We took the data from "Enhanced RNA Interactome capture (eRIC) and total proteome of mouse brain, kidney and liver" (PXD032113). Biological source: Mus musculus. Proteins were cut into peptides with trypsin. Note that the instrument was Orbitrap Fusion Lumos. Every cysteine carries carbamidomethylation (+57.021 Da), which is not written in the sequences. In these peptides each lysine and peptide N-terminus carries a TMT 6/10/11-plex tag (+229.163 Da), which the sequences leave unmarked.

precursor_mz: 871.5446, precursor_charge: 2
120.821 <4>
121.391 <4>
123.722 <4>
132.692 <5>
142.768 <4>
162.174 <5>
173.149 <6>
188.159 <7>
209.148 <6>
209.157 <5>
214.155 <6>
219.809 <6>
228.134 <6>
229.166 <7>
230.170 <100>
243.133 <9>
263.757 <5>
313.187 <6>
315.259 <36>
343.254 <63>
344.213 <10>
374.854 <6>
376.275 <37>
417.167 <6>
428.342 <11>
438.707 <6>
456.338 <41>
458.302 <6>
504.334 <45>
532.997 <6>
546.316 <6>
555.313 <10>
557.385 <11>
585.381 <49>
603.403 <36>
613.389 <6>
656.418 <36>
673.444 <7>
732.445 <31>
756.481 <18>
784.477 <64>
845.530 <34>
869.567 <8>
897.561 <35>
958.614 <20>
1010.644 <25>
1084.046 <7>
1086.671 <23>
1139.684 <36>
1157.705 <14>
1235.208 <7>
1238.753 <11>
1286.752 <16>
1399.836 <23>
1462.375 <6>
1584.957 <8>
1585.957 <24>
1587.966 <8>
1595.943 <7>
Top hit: LLEAQILEVQK (confidence 99%)
Molecular formula: C74[13C]8H142N16[15N]2O22
Calculated monoisotopic mass: 1741.0755 Da
Error: -0.5 ppm
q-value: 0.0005
Source protein: GRIP and coiled-coil domain-containing protein 2 (Gcc2, Q8CHG3)
Protein positions: 1076-1086
Taxon: Mus musculus
Order taken from the database: none
Assignments: 228.134: internal-VQ; 230.170: cleaved tag; 243.133: internal-LE; 313.187: internal-AQI; 315.259: a1; 343.254: b1; 376.275: y1; 428.342: a2; 456.338: b2; 504.334: y2; 557.385: a3; 585.381: b3; 603.403: y3; 656.418: b4; 732.445: y4; 756.481: a5; 784.477: b5; 845.530: y5; 869.567: a6; 897.561: b6; 958.614: y6; 1010.644: b7; 1086.671: y7; 1139.684: b8; 1157.705: y8; 1238.753: b9; 1286.752: y9; 1399.836: y10